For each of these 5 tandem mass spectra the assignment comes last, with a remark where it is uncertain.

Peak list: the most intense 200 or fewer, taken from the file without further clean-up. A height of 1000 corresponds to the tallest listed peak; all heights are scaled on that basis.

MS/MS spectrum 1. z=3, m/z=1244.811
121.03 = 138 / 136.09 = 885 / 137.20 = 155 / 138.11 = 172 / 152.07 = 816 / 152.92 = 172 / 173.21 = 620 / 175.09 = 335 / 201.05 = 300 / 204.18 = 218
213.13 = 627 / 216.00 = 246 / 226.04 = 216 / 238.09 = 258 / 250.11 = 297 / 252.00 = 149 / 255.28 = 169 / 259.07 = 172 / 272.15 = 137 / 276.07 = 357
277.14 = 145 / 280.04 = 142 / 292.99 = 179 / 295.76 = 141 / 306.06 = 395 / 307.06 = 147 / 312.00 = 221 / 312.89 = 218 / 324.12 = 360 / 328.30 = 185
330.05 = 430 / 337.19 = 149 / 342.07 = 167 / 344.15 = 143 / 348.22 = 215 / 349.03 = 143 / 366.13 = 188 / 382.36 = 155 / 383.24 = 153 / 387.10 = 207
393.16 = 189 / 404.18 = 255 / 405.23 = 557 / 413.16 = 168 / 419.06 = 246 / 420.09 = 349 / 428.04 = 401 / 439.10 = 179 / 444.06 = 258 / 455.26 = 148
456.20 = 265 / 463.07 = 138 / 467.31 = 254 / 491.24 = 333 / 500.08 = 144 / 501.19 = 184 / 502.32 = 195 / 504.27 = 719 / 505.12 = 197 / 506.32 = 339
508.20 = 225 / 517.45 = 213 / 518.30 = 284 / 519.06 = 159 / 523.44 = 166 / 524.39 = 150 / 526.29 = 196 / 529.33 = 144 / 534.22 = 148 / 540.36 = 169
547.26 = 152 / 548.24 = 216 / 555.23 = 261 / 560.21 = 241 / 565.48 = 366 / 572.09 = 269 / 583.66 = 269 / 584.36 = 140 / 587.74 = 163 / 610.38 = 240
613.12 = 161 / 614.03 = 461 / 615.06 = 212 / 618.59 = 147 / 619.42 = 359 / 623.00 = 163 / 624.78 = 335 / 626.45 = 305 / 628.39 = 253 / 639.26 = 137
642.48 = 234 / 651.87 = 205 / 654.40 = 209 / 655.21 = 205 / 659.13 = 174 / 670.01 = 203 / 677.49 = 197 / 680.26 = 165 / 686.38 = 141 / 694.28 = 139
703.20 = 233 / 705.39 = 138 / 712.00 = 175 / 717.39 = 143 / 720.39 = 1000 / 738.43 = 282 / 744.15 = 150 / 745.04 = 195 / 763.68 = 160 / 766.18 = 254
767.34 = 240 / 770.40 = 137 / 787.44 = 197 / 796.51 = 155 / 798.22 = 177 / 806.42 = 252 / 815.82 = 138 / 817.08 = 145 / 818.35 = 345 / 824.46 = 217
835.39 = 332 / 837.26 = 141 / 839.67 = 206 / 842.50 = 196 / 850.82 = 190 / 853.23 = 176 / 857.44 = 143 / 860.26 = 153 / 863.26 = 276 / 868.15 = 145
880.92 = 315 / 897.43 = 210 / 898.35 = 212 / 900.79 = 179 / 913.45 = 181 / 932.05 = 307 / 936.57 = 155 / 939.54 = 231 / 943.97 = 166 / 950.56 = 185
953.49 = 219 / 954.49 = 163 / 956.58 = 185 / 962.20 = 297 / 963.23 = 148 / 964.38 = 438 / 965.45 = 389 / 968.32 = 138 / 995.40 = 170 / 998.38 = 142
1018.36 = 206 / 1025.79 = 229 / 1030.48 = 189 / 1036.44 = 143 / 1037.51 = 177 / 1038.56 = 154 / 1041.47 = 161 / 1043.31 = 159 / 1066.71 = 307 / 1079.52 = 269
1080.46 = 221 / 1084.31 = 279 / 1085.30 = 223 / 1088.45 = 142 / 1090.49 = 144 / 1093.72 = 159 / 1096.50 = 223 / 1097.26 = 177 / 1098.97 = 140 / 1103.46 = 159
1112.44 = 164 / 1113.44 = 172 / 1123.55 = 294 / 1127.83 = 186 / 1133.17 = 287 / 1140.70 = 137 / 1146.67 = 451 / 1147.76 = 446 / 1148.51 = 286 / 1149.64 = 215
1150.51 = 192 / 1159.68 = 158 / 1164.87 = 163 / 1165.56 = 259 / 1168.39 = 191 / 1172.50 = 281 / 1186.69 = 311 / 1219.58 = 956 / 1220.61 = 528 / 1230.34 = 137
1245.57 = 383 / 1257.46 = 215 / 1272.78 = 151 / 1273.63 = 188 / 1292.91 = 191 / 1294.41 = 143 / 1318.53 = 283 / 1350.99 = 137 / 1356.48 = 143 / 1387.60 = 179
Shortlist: no peptide assigned

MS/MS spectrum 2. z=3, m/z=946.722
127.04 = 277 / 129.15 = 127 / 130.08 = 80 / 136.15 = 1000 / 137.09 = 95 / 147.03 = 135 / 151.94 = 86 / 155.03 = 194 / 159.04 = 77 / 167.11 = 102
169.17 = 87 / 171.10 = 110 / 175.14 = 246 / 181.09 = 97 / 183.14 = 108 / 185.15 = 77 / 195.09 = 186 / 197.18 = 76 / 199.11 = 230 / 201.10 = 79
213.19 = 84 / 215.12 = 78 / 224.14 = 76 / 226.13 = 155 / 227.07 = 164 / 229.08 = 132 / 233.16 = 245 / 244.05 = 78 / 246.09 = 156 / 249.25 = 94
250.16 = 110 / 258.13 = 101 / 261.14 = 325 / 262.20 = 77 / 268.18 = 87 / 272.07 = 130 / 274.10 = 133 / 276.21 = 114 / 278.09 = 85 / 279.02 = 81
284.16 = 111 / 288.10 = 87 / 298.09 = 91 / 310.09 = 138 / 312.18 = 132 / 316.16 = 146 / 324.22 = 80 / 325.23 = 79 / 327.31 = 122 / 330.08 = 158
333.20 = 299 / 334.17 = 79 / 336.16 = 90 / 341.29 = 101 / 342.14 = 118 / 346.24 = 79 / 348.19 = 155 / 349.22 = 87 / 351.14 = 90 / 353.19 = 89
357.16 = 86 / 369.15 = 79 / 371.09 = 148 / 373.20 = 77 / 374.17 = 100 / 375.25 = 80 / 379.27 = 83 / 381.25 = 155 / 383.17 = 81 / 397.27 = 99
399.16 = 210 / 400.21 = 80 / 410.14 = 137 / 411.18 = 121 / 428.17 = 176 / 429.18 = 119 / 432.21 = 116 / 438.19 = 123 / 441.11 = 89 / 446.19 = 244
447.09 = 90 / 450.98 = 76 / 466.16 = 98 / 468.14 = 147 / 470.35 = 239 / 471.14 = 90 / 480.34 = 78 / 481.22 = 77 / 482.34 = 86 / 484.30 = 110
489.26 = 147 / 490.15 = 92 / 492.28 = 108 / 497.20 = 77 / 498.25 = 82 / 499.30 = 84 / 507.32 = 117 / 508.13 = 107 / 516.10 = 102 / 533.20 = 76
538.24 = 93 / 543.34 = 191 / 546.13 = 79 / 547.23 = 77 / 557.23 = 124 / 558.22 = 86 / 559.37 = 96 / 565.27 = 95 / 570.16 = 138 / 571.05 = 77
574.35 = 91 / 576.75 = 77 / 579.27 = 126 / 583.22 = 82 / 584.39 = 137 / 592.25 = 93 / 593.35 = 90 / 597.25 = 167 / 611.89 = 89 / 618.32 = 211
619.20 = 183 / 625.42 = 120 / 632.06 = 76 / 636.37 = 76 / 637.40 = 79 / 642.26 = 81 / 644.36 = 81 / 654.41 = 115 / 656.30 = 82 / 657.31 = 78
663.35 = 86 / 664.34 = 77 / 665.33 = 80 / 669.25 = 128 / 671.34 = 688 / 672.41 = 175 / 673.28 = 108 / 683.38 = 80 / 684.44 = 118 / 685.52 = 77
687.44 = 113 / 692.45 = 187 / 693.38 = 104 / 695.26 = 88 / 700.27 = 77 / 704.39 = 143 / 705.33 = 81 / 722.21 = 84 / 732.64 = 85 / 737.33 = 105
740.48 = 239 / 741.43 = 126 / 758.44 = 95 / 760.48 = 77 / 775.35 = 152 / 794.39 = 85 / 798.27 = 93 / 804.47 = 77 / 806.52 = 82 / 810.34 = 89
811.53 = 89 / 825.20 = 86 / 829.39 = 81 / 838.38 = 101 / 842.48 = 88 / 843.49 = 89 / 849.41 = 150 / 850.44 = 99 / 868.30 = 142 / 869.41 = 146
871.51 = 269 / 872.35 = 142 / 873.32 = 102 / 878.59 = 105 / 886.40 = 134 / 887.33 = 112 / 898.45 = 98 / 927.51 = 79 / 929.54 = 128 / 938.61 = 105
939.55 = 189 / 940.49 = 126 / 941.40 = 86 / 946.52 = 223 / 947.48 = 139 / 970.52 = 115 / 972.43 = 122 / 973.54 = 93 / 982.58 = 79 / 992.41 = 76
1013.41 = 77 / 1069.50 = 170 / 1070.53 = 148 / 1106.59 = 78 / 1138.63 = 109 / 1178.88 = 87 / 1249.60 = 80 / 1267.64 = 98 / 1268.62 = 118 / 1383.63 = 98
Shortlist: not identified

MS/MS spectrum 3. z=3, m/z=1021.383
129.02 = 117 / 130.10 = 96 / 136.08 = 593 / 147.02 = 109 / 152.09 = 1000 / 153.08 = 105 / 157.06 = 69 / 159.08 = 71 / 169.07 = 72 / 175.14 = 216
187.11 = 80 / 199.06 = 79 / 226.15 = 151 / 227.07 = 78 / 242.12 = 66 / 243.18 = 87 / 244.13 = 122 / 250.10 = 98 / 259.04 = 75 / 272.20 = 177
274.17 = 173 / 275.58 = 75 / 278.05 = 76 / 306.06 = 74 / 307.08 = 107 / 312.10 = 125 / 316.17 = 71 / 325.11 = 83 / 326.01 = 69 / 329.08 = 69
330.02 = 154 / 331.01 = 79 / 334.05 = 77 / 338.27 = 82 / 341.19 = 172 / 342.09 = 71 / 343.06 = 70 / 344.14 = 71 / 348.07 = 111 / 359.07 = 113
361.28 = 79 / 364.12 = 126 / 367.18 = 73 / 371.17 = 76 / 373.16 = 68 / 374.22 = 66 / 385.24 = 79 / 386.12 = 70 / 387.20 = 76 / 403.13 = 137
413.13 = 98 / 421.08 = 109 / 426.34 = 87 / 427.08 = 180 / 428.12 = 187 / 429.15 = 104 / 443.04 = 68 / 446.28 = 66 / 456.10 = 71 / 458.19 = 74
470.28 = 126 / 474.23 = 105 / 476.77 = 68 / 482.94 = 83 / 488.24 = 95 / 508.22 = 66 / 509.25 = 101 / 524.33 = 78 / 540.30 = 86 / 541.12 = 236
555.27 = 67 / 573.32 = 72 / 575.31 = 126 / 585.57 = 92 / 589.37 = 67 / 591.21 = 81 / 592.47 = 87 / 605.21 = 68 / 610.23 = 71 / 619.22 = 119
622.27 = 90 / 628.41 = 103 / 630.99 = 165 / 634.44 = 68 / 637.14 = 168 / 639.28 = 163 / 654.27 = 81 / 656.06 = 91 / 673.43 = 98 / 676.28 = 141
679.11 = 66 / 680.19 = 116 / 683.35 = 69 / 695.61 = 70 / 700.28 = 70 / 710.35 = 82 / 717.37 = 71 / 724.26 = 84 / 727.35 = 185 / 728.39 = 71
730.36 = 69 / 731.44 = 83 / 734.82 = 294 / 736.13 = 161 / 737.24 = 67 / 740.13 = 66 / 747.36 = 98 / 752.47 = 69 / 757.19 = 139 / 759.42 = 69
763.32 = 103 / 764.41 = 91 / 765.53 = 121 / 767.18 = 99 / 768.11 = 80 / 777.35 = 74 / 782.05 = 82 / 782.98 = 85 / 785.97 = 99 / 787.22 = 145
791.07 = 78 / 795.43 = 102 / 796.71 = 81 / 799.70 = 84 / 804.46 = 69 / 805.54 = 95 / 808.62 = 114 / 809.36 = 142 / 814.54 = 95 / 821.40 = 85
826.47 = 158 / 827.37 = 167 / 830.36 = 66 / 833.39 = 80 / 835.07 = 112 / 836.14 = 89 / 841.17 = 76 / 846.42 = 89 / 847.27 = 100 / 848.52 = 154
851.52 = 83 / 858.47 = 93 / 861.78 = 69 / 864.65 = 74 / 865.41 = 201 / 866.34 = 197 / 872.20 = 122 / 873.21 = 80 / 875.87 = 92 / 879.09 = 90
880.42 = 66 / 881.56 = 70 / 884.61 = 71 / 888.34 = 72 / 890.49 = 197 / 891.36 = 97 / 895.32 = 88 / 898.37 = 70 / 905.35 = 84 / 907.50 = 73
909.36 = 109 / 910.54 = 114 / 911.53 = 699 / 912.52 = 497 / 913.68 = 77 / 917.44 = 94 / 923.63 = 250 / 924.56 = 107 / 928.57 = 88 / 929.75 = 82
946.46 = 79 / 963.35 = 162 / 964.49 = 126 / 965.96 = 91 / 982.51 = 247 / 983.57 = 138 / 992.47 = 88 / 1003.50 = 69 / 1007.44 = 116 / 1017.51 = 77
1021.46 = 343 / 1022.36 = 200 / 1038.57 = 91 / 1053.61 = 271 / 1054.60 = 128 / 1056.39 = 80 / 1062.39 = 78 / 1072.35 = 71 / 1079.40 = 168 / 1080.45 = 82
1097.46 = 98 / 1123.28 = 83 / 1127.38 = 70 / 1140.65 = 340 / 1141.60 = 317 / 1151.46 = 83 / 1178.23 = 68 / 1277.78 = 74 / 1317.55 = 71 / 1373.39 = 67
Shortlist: unassigned

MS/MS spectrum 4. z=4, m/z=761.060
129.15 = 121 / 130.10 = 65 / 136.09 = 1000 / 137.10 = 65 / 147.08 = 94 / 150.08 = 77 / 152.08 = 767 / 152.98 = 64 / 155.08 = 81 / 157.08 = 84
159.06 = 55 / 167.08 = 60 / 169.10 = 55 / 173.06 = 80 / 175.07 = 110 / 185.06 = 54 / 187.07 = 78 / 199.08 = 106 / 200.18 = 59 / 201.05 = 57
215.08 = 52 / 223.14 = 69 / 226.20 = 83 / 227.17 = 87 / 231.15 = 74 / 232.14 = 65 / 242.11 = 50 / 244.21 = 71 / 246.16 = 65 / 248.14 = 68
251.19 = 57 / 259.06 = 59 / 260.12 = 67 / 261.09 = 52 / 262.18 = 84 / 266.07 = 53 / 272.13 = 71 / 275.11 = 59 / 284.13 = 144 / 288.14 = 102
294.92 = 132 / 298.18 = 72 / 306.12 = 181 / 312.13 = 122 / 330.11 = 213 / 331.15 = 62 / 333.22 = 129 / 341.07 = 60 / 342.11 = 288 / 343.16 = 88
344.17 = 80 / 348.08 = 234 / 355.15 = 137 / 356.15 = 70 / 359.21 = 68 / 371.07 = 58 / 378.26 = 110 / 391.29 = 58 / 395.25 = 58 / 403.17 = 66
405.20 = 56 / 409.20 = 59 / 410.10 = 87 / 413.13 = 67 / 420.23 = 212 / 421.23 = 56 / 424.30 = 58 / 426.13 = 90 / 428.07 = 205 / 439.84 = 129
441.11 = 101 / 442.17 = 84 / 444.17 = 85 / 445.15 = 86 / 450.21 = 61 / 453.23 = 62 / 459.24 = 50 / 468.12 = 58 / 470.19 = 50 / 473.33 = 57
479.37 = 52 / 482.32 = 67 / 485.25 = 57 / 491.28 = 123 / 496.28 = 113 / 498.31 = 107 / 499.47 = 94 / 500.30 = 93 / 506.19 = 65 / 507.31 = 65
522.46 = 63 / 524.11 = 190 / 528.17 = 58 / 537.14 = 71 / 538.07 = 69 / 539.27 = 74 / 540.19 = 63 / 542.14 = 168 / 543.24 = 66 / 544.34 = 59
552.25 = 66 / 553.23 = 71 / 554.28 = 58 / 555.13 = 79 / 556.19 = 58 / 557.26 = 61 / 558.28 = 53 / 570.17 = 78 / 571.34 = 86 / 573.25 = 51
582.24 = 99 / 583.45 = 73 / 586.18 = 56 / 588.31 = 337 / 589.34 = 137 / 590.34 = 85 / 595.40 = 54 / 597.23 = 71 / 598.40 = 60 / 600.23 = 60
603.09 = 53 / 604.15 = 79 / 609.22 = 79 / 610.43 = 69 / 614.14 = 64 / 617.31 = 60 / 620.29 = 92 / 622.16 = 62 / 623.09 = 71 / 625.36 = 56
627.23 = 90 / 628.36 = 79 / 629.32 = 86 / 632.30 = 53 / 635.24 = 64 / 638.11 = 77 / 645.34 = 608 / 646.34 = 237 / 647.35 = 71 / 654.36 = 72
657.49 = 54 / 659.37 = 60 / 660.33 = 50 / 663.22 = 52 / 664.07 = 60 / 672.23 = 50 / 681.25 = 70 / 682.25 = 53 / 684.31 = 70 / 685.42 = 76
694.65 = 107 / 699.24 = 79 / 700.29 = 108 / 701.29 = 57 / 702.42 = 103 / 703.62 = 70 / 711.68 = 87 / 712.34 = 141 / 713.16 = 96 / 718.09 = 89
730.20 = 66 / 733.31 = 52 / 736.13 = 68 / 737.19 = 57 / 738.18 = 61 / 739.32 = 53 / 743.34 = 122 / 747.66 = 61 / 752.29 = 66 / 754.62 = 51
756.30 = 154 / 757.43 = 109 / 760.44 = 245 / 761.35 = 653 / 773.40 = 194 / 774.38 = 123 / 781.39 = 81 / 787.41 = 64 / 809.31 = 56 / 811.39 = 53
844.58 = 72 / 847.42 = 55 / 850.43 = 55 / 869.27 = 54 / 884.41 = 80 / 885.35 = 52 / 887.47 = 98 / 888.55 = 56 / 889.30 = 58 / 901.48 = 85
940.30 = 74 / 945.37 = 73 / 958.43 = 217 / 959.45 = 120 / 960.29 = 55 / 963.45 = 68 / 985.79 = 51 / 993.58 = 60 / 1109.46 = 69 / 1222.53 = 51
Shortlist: none found

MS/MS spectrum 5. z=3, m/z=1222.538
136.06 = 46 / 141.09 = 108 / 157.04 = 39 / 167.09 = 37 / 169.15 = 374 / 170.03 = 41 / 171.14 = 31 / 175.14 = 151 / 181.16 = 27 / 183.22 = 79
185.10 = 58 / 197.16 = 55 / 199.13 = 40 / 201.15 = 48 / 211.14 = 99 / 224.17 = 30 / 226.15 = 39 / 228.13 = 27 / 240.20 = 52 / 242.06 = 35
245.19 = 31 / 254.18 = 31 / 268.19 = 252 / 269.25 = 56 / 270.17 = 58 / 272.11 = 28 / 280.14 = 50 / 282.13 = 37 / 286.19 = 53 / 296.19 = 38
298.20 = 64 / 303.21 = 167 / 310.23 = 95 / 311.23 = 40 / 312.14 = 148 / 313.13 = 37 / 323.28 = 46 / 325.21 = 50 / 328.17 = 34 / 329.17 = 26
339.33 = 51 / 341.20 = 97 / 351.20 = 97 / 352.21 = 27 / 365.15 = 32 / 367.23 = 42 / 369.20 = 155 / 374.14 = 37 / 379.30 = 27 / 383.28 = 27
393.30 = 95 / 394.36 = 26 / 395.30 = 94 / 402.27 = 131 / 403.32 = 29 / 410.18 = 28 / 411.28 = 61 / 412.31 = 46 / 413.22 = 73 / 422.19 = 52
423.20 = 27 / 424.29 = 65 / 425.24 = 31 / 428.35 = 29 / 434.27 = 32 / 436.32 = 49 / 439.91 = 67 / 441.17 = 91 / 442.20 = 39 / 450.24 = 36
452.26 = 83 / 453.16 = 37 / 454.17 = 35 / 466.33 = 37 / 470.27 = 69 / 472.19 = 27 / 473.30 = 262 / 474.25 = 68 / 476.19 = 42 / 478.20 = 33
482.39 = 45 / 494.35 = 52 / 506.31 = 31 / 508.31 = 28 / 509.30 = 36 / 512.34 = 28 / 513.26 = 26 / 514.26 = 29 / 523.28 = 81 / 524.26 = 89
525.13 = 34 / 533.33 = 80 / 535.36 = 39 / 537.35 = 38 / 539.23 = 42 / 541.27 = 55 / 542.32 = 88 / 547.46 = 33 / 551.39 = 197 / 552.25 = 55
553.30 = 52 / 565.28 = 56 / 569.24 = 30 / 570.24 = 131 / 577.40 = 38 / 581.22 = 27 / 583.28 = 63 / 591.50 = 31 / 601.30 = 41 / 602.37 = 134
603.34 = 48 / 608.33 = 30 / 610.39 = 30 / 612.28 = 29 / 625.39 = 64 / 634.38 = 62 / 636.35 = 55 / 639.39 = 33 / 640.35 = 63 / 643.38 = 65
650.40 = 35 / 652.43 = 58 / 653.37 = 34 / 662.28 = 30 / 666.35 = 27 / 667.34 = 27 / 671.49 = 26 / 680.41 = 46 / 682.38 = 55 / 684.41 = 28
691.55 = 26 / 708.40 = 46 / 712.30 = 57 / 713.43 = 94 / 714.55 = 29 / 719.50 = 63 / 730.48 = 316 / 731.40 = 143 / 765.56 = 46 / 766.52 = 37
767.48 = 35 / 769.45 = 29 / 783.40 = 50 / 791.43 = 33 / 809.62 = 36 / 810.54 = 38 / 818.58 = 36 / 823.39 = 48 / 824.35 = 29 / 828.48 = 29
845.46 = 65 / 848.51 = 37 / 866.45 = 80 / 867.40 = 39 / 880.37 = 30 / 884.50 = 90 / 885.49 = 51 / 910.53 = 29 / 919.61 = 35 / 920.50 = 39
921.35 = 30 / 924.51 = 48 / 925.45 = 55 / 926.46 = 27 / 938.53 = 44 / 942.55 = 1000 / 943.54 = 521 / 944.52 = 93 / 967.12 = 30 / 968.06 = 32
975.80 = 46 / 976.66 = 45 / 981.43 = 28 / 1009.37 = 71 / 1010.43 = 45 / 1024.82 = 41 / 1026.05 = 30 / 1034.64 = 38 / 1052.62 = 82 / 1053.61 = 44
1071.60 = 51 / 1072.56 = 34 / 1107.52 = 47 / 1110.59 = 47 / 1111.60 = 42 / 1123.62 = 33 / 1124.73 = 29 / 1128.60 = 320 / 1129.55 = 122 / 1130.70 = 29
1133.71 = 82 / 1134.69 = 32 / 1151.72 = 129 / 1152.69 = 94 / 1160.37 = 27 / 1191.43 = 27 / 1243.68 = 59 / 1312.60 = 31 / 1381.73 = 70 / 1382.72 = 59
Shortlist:
1. GPSPLVTMTPAVPAVT[Phospho]PVDEES[Phospho]SDGEPDQEAVQR | 40%
2. GPSPLVTMTPAVPAVT[Phospho]PVDEESS[Phospho]DGEPDQEAVQR | 30%
3. GPSPLVTMTPAVPAVTPVDEES[Phospho]S[Phospho]DGEPDQEAVQR | 30%
The fragments leave the site open.
Fragment matches, taking the likeliest candidate: y1 at 175.14; y2 at 303.21; y3 at 402.27; y3 M+1 at 403.32; b5 at 452.26; y4 at 473.30; y4 M+1 at 474.25; b6-H2O at 533.33; b6 at 551.39; b6 M+1 at 552.25; y5 at 602.37; y5 M+1 at 603.34; b7 at 652.43; y6-NH3 at 713.43; y6-NH3 M+1 at 714.55; y6 at 730.48; y6 M+1 at 731.40; b8 at 783.40; y7 at 845.46; b9-H2O at 866.45; b9-H2O M+1 at 867.40; b9 at 884.50; b9 M+1 at 885.49; y8 at 942.55; y8 M+1 at 943.54; b11 at 1052.62; y9 at 1071.60; y9 M+1 at 1072.56; y10 at 1128.60; y10 M+1 at 1129.55; b12-H2O at 1133.71; b12-H2O M+1 at 1134.69; b12 at 1151.72; b12 M+1 at 1152.69; y11 at 1243.68

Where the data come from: The biological source of the sample is Mus musculus. Mass spectrometer used: Orbitrap Fusion Lumos. The fragment scans are low resolution (about ±0.5 m/z).